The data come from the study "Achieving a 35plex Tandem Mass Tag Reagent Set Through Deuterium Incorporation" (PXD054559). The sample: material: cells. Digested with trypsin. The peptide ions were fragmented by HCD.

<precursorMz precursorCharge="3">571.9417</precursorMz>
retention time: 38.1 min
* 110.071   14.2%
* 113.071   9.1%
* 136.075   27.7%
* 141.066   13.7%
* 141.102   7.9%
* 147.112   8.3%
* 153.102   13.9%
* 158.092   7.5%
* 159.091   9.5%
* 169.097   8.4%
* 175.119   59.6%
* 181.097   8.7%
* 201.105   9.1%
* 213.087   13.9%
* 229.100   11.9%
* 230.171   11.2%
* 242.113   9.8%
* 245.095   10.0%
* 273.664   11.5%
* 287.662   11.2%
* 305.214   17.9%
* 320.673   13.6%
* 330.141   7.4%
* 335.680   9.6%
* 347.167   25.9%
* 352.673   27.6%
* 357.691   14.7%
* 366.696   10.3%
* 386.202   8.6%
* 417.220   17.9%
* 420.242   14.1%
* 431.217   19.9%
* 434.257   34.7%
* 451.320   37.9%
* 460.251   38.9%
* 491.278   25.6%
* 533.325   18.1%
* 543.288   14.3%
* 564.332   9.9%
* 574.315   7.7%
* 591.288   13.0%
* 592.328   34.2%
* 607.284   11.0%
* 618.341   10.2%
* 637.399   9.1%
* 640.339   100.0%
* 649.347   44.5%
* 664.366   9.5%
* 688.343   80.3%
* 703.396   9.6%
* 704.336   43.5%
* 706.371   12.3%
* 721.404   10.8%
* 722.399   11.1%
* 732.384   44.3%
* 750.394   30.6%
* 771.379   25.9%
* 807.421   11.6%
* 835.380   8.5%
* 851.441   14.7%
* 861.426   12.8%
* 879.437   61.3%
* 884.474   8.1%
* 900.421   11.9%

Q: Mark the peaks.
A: [(175.119, "y1"), (347.167, "y3"), (460.251, "y4"), (607.284, "y5"), (704.336, "y6"), (352.673, "y6²⁺"), (835.380, "y7"), (434.257, "b1"), (491.278, "b2"), (592.328, "b3"), (649.347, "b4"), (750.394, "b5"), (879.437, "b6"), (158.092, "y1-NH3"), (330.141, "y3-NH3"), (543.288, "y5-CH4SO"), (640.339, "y6-CH4SO"), (320.673, "y6-CH4SO²⁺"), (771.379, "y7-CH4SO"), (900.421, "y8-CH4SO"), (574.315, "b3-H2O"), (732.384, "b5-H2O"), (861.426, "b6-H2O"), (564.332, "a3"), (722.399, "a5"), (851.441, "a6"), (201.105, "internal-MP-CO"), (229.100, "internal-MP"), (245.095, "internal-PM[Oxidation]"), (305.214, "whole tag")]

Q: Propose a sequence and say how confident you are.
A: {"[TMTpro]-EGTGTEMPM[Oxidation]IGDR": 0.85, "[TMTpro]-EGTGTEM[Oxidation]PMIGDR": 0.10}
The fragments leave the site open.

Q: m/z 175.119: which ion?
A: The peak at m/z 175.119 belongs to y1, i.e. the last residue (R), charge 1+.

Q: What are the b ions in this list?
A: b1, b2, b3, b4, b5 and b6.

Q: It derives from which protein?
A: Peptidyl-prolyl cis-trans isomerase FKBP4 (FKBP4, Q02790), residues 40 to 52.